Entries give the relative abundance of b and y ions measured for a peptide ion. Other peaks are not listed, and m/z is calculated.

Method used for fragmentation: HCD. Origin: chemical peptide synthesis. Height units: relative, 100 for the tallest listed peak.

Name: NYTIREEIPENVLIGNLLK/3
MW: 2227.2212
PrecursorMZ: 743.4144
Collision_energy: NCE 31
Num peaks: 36
147.113 8 y1
260.197 8 y2
278.114 9 b2
373.281 3 y3
379.161 4 b3
385.760 1 y7 2+
453.719 4 b7 2+
487.324 5 y4
510.261 3 b8 2+
544.345 44 y5
558.788 3 b9 2+
605.364 25 y11 2+
623.309 3 b10 2+
648.346 3 b5
657.429 46 y6
661.906 2 y12 2+
680.331 6 b11 2+
729.865 19 b12 2+
770.513 64 y7
777.389 3 b6
786.407 1 b13 2+
868.999 2 y15 2+
869.582 10 y8
906.432 63 b7
925.541 4 y16 2+
928.481 2 b16 2+
976.065 16 y17 2+
983.625 20 y9
985.023 1 b17 2+
1019.516 100 b8
1057.596 2 y18 2+
1112.667 7 y10
1209.720 19 y11
1245.611 8 b10
1359.654 10 b11
1458.722 2 b12

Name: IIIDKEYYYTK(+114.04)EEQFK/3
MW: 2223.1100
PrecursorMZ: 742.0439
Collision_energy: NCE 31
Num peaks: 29
147.113 22 y1
227.175 90 b2
294.181 35 y2
340.259 5 b3
422.240 18 y3
438.247 2 b7 2+
455.286 3 b4
461.735 11 y6 2+
512.259 27 y7 2+
551.282 31 y4
583.381 3 b5
593.791 13 y8 2+
675.322 4 y9 2+
680.325 59 y5
712.424 14 b6
756.854 3 y10 2+
875.487 22 b7
885.423 27 y12 2+
922.463 51 y6
942.936 42 y13 2+
999.478 100 y14 2+
1023.511 69 y7
1038.551 25 b8
1056.020 23 y15 2+
1186.574 42 y8
1201.614 5 b9
1349.637 27 y9
1512.701 17 y10
1641.743 9 y11

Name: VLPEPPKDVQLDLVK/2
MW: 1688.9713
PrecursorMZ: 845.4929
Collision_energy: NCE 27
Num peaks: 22
147.113 6 y1
213.160 7 b2
246.181 4 y2
310.213 2 b3
359.265 4 y3
439.255 3 b4
474.292 1 y4
577.843 3 y10 2+
626.369 100 y11 2+
666.364 4 b12 2+
690.890 2 y12 2+
722.906 2 b13 2+
739.417 75 y13 2+
795.959 9 y14 2+
814.503 3 y7
929.530 2 y8
1154.678 5 y10
1251.731 21 y11
1331.721 4 b12
1380.773 2 y12
1444.805 2 b13
1477.826 8 y13

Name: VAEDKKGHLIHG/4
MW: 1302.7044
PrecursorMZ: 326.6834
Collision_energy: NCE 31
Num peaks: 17
171.113 8 b2
213.098 100 y2
288.666 11 y5 2+
297.184 4 y8 3+
317.177 6 y6 2+
326.182 22 y3
335.526 5 y9 3+
378.540 3 y10 3+
381.224 13 y7 2+
402.219 28 y11 3+
439.266 15 y4
445.272 25 y8 2+
502.785 28 y9 2+
567.307 14 y10 2+
576.325 6 y5
633.347 23 y6
761.442 16 y7

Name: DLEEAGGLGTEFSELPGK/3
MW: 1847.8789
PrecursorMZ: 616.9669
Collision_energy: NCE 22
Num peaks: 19
147.113 4 y1
204.134 3 y2
229.118 100 b2
301.187 47 y3
358.161 34 b3
414.271 9 y4
487.203 18 b4
543.314 3 y5
558.241 15 b5
589.309 3 y11 2+
617.819 51 y12 2+
630.346 11 y6
672.284 1 b7
681.849 3 y14 2+
746.370 4 y15 2+
777.414 9 y7
785.368 1 b8
810.891 78 y16 2+
1064.526 3 y10

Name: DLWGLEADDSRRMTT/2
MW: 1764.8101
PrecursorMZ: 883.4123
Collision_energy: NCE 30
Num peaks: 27
120.066 1 y1
221.113 1 y2
229.118 4 b2
415.198 6 b3
433.711 19 y7 2+
472.219 22 b4
491.225 3 y8 2+
508.255 4 y4
526.743 18 y9 2+
585.303 7 b5
591.264 3 y10 2+
647.806 4 y11 2+
676.317 9 y12 2+
707.839 10 b12 2+
714.346 6 b6
751.388 24 y6
769.357 18 y13 2+
773.359 3 b13 2+
785.383 3 b7
823.883 12 b14 2+
825.899 100 y14 2+
866.415 18 y7
900.410 3 b8
981.442 2 y8
1015.437 3 b9
1052.479 3 y9
1181.521 2 y10

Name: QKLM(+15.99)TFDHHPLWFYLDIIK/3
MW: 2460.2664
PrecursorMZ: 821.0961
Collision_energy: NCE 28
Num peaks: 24
147.113 35 y1
260.197 29 y2
373.281 24 y3
488.308 6 y4
577.774 24 b9 2+
654.374 47 y10 2+
682.843 12 b11 2+
722.903 24 y11 2+
765.396 6 b6
791.432 65 y12 2+
849.417 53 b13 2+
880.423 18 b7
911.524 18 y7
930.948 6 b14 2+
973.004 6 y15 2+
1017.482 18 b8
1045.004 24 b16 2+
1046.522 18 y16 2+
1097.603 35 y8
1101.546 6 b17 2+
1103.064 35 y17 2+
1154.541 18 b9
1210.687 6 y9
1307.740 100 y10

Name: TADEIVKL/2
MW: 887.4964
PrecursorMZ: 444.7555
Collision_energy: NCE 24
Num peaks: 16
132.102 7 y1
173.092 52 b2
260.197 24 y2
288.119 10 b3
358.713 2 y6 2+
359.265 12 y3
379.208 2 b7 2+
394.232 2 y7 2+
417.162 8 b4
472.349 10 y4
530.246 11 b5
601.392 13 y5
629.314 10 b6
716.419 100 y6
757.409 3 b7
787.456 18 y7

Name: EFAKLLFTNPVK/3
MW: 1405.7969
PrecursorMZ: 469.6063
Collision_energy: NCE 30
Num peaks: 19
147.113 35 y1
172.121 5 y3 2+
229.142 1 y4 2+
246.181 10 y2
277.118 4 b2
279.666 4 y5 2+
343.234 100 y3
353.200 5 y6 2+
457.277 43 y4
476.250 2 b4
530.332 8 y9 2+
558.325 96 y5
565.850 11 y10 2+
589.334 4 b5
639.384 6 y11 2+
702.419 4 b6
705.393 82 y6
818.477 18 y7
931.561 14 y8